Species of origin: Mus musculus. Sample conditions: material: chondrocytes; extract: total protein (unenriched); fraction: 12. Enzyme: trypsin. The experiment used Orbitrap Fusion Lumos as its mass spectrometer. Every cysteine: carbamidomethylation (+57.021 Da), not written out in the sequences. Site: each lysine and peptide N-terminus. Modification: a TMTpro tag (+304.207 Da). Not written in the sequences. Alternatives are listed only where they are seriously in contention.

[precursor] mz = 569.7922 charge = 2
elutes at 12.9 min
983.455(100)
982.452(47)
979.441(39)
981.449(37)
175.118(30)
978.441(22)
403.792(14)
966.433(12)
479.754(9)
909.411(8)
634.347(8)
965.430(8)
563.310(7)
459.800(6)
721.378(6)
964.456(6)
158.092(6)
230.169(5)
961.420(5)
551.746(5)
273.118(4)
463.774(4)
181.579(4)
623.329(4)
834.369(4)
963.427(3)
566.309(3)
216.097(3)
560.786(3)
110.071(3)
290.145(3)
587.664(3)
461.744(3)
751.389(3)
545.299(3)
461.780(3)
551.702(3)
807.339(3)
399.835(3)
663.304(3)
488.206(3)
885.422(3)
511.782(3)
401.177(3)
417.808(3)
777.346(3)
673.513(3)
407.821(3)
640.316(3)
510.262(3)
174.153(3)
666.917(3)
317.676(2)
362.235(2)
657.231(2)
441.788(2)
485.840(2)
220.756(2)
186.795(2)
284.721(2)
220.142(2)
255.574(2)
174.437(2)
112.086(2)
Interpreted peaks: y1 +R (175.118), y2 +D (290.145), y6 (663.304), y7 +N (777.346), b1 +G (362.235), b3 +NS (563.310), b4 +A (634.347), b5 +S (721.378), b7 +QD (964.456), y1-NH3 (158.092), y2-NH3 (273.118), y3-NH3 (401.177), y4-NH3 (488.206), b3-H2O (545.299), precursor-H2O^2 (560.786), Imm-R-NH3 (112.086)
Matches: {"GNSASQDR": "very strong"}
Formula: C38[13C]7H76N14[15N]2O18
Precursor error: -0.0 ppm
Matched intensity: 18%
Backbone bonds with an ion: 7 of 7
Precursor neutral mass: 1137.570 Da
Order taken from the database: none